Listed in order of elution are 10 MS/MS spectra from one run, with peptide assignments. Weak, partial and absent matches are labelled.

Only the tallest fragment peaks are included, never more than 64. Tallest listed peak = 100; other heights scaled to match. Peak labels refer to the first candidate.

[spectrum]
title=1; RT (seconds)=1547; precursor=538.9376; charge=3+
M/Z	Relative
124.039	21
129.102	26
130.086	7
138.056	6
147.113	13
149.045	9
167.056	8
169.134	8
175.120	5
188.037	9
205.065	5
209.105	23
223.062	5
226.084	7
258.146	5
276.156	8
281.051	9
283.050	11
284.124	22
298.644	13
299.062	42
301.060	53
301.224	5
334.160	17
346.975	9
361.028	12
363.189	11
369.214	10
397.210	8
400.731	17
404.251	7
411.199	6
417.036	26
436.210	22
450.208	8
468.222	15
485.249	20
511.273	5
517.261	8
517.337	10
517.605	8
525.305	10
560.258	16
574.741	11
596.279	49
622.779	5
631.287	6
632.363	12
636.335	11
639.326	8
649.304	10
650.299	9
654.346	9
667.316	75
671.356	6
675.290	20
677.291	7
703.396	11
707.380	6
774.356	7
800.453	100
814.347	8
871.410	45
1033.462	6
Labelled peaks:
129.102	y1-H2O+
130.086	y1-NH3+
147.113	y1+
209.105	b2+
258.146	y2-H2O+
276.156	y2+
284.124	internal PAD
298.644	b6++
334.160	b7++
397.210	internal PADL
400.731	y7++
404.251	y3+
411.199	b4+
450.208	b5-H2O+
468.222	b5+
517.337	y4+
525.305	internal PADLK
596.279	b6+
632.363	y5+
639.326	a7+
649.304	b7-H2O+
654.346	internal PADLKE
667.316	b7+
703.396	y6+
800.453	y7+
814.347	b8+
Suggested sequence: HATTGQAM(+15.99)PADLKEK with an M+1 precursor - 99%
Monoisotopic mass: 1612.7879 Da
From protein: Peptidyl-dipeptidase Dcp (dcp, D8DSV3)
Organism: Segatella baroniae
Neutral mass: 1613.791 Da (M+1 peak)
Order not shown by the fragments: H1-A2

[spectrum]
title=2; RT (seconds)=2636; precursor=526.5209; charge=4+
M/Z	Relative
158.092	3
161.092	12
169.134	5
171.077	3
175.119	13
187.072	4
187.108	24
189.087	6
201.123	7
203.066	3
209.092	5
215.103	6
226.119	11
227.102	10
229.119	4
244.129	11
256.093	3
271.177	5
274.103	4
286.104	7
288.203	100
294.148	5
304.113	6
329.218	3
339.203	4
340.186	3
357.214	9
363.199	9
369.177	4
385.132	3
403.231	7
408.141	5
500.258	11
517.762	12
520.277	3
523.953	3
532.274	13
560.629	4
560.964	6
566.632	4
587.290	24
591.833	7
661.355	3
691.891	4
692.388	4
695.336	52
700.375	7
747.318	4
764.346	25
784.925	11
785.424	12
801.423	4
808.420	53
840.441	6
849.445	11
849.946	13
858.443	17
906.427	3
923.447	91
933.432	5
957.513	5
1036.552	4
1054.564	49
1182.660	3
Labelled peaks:
158.092	y1-NH3+
161.092	a2+
171.077	b2-H2O+
175.119	y1+
189.087	b2+
256.093	internal GES-H2O
274.103	internal GES
286.104	b3-H2O+
294.148	y5++
304.113	b3+
329.218	internal SLK
363.199	y3+
500.258	y4+
566.632	y16+++
587.290	y5+
591.833	y11++
691.891	y13++
692.388	y13++ isotope
700.375	y6+
784.925	y15++
785.424	y15++ isotope
801.423	y7+
849.445	y16++
849.946	y16++ isotope
858.443	y8+
957.513	y9+
1036.552	y10-H2O+
1054.564	y10+
1182.660	y11+
Suggested sequence: TSDVEGESLKPVGTISHSTR with an M+3 precursor - 99%
Monoisotopic mass: 2099.0495 Da
From protein: Putative xylanase (PBR_0286, D8DV07)
Organism: Segatella baroniae
Neutral mass: 2102.054 Da (M+3 peak)
Order not shown by the fragments: T1-S2, G6-E7, S8-L9, S18-T19

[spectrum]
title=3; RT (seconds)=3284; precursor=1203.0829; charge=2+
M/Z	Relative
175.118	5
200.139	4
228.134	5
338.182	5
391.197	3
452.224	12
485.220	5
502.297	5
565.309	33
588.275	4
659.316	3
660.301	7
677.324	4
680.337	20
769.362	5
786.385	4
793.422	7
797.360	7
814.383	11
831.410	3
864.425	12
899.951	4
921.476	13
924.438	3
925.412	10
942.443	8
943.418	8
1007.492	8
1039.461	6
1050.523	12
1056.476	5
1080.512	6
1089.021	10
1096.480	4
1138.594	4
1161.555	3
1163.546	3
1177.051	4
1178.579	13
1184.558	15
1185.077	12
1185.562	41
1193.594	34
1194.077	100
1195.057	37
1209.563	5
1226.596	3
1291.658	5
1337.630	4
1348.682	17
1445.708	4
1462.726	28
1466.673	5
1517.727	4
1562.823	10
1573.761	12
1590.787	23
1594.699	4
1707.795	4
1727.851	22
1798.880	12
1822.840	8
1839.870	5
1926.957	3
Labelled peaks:
175.118	y1+
200.139	a2+
228.134	b2+
338.182	y2+
391.197	b3+
452.224	y3+
565.309	y4+
588.275	b5-H2O+
659.316	b6-H2O+
660.301	b6-NH3+
677.324	b6+
680.337	y5+
786.385	a7+
793.422	y6+
797.360	b7-NH3+
814.383	b7+
864.425	y14++
899.951	y15++
921.476	y7+
924.438	b8-H2O+
925.412	b8-NH3+
942.443	b8+
1007.492	y17++
1039.461	b9-NH3+
1050.523	y8+
1056.476	b9+
1080.512	y18-NH3++
1089.021	y18++
1096.480	b10-NH3+
1161.555	y9-NH3+
1178.579	y9+
1194.077	p-NH3++
1209.563	b11-NH3+
1226.596	b11+
1291.658	y10+
1337.630	b12-NH3+
1348.682	y11+
1445.708	y12-NH3+
1462.726	y12+
1466.673	b13-NH3+
1573.761	y13-NH3+
1590.787	y13+
1707.795	b15-NH3+
1727.851	y14+
1798.880	y15+
1822.840	b16-NH3+
1839.870	b16+
1926.957	y16+
Suggested sequence: QVYSQAHQNGLQEQIDINYR with an M+1 precursor - 99%
Monoisotopic mass: 2403.1567 Da
From protein: Outer membrane protein beta-barrel domain-containing protein (PBR_0800, D8E0H5)
Organism: Segatella baroniae
Neutral mass: 2404.151 Da (M+1 peak)
Order not shown by the fragments: Q1-V2

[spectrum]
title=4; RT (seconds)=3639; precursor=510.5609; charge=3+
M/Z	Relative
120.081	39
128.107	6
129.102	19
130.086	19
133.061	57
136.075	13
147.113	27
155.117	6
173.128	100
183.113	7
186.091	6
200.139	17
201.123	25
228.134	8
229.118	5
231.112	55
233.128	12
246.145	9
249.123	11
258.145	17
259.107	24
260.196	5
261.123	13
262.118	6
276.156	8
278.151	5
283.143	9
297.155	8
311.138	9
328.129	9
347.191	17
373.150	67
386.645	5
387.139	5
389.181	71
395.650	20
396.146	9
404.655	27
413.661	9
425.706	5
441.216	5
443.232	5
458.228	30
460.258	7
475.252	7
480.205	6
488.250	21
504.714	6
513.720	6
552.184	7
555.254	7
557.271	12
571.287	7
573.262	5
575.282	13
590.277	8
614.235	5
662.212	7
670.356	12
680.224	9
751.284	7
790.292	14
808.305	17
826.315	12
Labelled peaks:
120.081	Imm-F
129.102	y1-H2O+
130.086	y1-NH3+
147.113	y1+
249.123	a2+
258.145	y2-H2O+
259.107	b2-H2O+
276.156	y2+
347.191	y3+
373.150	b3-H2O+
404.655	y7-H2O++
413.661	y7++
458.228	y4-NH3+
475.252	y4+
504.714	y9-H2O++
513.720	y9++
573.262	b5-H2O+
590.277	y5+
808.305	y7-H2O+
826.315	y7+
Suggested sequence: EFNISIPDDQAEK and an aluminium ion in place of three protons (+23.958 Da), position not fixed by the fragments - 90%
From protein: Acyl carrier protein (acpP, D8DXQ0)
Organism: Segatella baroniae
Neutral mass: 1528.661 Da

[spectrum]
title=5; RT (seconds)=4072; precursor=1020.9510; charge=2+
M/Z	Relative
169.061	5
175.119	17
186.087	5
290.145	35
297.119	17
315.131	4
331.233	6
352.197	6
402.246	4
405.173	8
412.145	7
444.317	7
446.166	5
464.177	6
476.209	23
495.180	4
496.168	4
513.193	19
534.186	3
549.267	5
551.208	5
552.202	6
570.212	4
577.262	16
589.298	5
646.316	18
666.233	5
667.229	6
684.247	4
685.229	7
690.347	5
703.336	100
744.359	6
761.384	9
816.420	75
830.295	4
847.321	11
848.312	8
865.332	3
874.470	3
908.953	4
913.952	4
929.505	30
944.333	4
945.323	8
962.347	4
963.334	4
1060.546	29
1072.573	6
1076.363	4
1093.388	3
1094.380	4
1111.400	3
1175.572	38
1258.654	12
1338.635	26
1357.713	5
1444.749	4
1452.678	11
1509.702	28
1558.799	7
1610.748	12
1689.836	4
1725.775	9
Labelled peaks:
169.061	b2-H2O+
175.119	y1+
186.087	internal GQ
290.145	y2+
297.119	b3-H2O+
315.131	b3+
405.173	y3+
412.145	b4-H2O+
476.209	y4+
513.193	b5-H2O+
570.212	b6-H2O+
589.298	y5+
646.316	y6+
703.336	y7+
816.420	y8+
847.321	b8-H2O+
848.312	b8-NH3+
865.332	b8+
929.505	y9+
962.347	b9-H2O+
963.334	b9-NH3+
1060.546	y10+
1093.388	b10-H2O+
1094.380	b10-NH3+
1111.400	b10+
1175.572	y11+
1338.635	y12+
1452.678	y13+
1509.702	y14+
1610.748	y15+
1725.775	y16+
Suggested sequence: EGQDTGNYDMIIGGIAN(+0.98)DR with an M+1 precursor - 90%
Monoisotopic mass: 2038.8902 Da
From protein: Uncharacterized protein (PBR_0689, D8DYE9)
Organism: Segatella baroniae
Neutral mass: 2039.887 Da (M+1 peak)
Order not shown by the fragments: E1-Q3

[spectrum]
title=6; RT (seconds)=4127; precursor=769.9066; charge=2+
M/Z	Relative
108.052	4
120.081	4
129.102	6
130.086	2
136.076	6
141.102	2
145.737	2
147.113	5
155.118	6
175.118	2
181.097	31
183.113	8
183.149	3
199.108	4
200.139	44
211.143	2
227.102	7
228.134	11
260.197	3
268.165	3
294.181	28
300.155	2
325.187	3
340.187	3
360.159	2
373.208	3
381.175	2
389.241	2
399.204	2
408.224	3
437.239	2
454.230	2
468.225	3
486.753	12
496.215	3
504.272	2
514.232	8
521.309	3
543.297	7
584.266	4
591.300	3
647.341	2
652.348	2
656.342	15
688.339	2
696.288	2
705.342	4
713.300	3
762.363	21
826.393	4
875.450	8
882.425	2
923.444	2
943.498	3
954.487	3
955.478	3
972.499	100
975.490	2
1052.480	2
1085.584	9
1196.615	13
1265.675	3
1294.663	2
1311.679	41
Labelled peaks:
129.102	y1-H2O+
130.086	y1-NH3+
147.113	y1+
183.149	internal LP-CO
199.108	internal PT(+27.99)-CO
200.139	a2+
211.143	internal LP
227.102	internal PT(+27.99)
228.134	b2+
260.197	y2+
268.165	internal PIG
325.187	b3+
340.187	internal LPT(+27.99)
389.241	y3+
437.239	internal PT(+27.99)LP
454.230	b4+
486.753	y9++
504.272	y4+
543.297	y10++
584.266	internal PIGNSD
591.300	y5+
647.341	b6-NH3+
656.342	y12++
705.342	y6+
762.363	y7+
875.450	y8+
954.487	y9-H2O+
955.478	y9-NH3+
972.499	y9+
1085.584	y10+
1196.615	y11-H2O+
1294.663	y12-NH3+
1311.679	y12+
Suggested sequence: NLPT(+27.99)LPIGNSDELK - 90%
Monoisotopic mass: 1537.7988 Da
Precursor error: -0.1 ppm
From protein: Probable periplasmic serine endoprotease DegP-like (htrA, D8DWJ3)
Organism: Segatella baroniae
Neutral mass: 1537.799 Da
Order not shown by the fragments: N1-L2

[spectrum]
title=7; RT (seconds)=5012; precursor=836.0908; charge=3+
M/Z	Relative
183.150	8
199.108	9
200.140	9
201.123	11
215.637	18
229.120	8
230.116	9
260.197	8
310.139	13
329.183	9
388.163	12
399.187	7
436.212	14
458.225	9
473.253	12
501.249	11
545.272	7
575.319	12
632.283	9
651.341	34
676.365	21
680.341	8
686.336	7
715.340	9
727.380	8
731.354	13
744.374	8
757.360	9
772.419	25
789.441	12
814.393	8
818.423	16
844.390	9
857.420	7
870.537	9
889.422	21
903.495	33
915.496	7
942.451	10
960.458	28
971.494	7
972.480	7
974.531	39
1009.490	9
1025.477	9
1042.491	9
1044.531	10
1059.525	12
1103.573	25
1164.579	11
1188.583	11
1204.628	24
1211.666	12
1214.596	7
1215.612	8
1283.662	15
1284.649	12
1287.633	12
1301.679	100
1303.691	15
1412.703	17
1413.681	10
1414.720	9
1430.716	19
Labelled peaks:
199.108	internal PT
201.123	internal VT
229.120	internal VE
230.116	internal TGA
260.197	y2+
329.183	internal NLT
388.163	b3+
399.187	internal PTEA
458.225	internal NLTE
473.253	a4+
501.249	b4+
575.319	y4+
651.341	y11++
676.365	y5+
772.419	y6-NH3+
789.441	y6+
903.495	y7+
974.531	y8+
1103.573	y9+
1204.628	y10+
1283.662	y11-H2O+
1284.649	y11-NH3+
1301.679	y11+
1412.703	y12-H2O+
1413.681	y12-NH3+
1430.716	y12+
Suggested sequence: WSNIM(+15.99)VTGAVEPTEANLTEWIK with an M+1 precursor - 85%
Monoisotopic mass: 2504.2257 Da
From protein: Keto-hydroxyglutarate-aldolase/keto-deoxy-phosphogluconate aldolase (PBR_1315, D8DWQ9)
Organism: Segatella baroniae
Neutral mass: 2505.251 Da (M+1 peak)
Order not shown by the fragments: W1-N3, M5-V10, E19-W20, I21-K22

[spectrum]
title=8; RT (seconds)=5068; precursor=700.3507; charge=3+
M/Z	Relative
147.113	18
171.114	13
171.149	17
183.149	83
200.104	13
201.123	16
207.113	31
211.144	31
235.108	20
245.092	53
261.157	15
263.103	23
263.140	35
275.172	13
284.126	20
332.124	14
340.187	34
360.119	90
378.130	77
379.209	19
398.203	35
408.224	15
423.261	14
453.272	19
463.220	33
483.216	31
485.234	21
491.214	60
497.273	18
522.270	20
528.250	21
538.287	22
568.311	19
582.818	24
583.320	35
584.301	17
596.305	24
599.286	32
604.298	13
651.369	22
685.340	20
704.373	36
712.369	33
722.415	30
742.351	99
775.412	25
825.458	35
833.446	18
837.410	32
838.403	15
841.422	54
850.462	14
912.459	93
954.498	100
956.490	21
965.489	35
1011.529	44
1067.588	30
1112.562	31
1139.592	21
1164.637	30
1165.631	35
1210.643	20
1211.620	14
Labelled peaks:
147.113	y1+
235.108	a2+
245.092	b2-H2O+
261.157	y2+
263.103	b2+
360.119	b3-H2O+
378.130	b3+
398.203	internal PTAQ
408.224	y3+
463.220	a4+
491.214	b4+
497.273	internal PTAQV
522.270	y4+
568.311	internal PTAQVA
604.298	b5+
685.340	y5+
742.351	y6+
841.422	y7+
912.459	y8+
1011.529	y9+
1139.592	y10+
Suggested sequence: (+27.99)-FSDLLSPTAQVAVGYNFNK - 80%; alternatively FS(+27.99)DLLSPTAQVAVGYNFNK - 10%
From protein: Major outer membrane protein OmpA (PBR_1963, D8DWD3)
Organism: Segatella baroniae
Neutral mass: 2098.030 Da

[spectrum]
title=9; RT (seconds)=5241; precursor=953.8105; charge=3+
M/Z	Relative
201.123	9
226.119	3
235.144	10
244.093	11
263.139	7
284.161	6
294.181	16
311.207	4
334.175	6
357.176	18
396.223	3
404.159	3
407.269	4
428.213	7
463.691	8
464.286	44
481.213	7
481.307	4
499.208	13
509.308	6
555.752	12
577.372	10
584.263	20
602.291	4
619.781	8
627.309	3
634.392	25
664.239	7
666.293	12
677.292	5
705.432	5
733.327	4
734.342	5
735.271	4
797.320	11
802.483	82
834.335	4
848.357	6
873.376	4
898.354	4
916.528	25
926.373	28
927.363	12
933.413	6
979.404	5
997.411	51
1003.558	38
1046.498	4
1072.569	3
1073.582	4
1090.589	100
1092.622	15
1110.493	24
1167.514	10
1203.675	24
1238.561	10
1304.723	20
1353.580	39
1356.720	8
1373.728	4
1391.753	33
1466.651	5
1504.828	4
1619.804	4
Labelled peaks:
201.123	internal IS
226.119	internal PAG
235.144	a2+
244.093	internal GAD
263.139	b2+
294.181	y2+
334.175	b3+
357.176	internal LGAD
396.223	internal PAGIG
407.269	y3+
464.286	y4+
481.213	b4+
509.308	internal PAGIGL
577.372	y5+
602.291	b7-CH4SO+
634.392	y6+
666.293	b7+
705.432	y7+
802.483	y8+
916.528	y9+
926.373	b9+
933.413	b10-CH4SO+
979.404	b10-H2O+
997.411	b10+
1003.558	y10+
1046.498	b11-CH4SO+
1072.569	y11-H2O+
1073.582	y11-H2O+ isotope
1090.589	y11+
1110.493	b11+
1167.514	b12+
1203.675	y12+
1238.561	b13+
1304.723	y13+
1353.580	b14+
1373.728	y14-H2O+
1391.753	y14+
1466.651	b15+
1504.828	y15+
Suggested sequence: YVAM(+15.99)GGAMEALGADISTISSNPAGIGLFK with an M+2 precursor - 98%
Monoisotopic mass: 2856.4038 Da
From protein: Uncharacterized protein (PBR_0146, D8DXW1)
Organism: Segatella baroniae
Neutral mass: 2858.410 Da (M+2 peak)
Order not shown by the fragments: Y1-V2, G5-A7, M8-E9, F28-K29

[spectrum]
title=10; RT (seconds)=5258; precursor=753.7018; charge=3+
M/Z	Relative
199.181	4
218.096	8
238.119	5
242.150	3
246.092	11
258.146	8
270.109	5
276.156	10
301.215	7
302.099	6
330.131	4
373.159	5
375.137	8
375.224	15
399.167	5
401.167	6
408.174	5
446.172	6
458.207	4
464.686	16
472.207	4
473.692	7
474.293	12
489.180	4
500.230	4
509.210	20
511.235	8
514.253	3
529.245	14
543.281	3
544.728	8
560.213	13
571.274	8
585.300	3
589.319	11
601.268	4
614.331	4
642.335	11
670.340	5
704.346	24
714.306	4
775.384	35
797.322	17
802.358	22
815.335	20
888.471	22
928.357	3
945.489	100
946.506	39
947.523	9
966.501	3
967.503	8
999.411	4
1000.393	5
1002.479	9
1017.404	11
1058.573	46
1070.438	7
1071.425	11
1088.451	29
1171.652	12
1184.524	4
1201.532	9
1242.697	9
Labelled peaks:
218.096	a2+
242.150	internal GLA
246.092	b2+
258.146	y2-H2O+
276.156	y2+
302.099	internal ADD
330.131	internal DDV
375.137	b3+
375.224	y3+
401.167	internal ADDV
446.172	b4+
458.207	internal PGTMA
474.293	y4+
489.180	internal C(+71.04)EAN
529.245	internal PGTMAA
560.213	b5+
589.319	y5+
704.346	y6+
775.384	y7+
797.322	b8-H2O+
815.335	b8+
888.471	y8+
928.357	b9-H2O+
945.489	y9+
999.411	b10-H2O+
1000.393	b10-NH3+
1017.404	b10+
1058.573	y10+
1070.438	b11-H2O+
1071.425	b11-NH3+
1088.451	b11+
1171.652	y11+
1201.532	b12+
1242.697	y12+
Suggested sequence: AC(+71.04)EANPGTMAAIIGLADDVVEK - 75%
Neutral mass: 2258.084 Da

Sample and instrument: Source organism: Segatella baroniae B14. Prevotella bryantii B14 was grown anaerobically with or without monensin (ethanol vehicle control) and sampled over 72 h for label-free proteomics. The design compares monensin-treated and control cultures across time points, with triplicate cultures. Sample details: strain: B14; material: cells; medium: M2-B. Proteins were digested with trypsin. The spectra come from Q Exactive HF, and fragmentation was by HCD.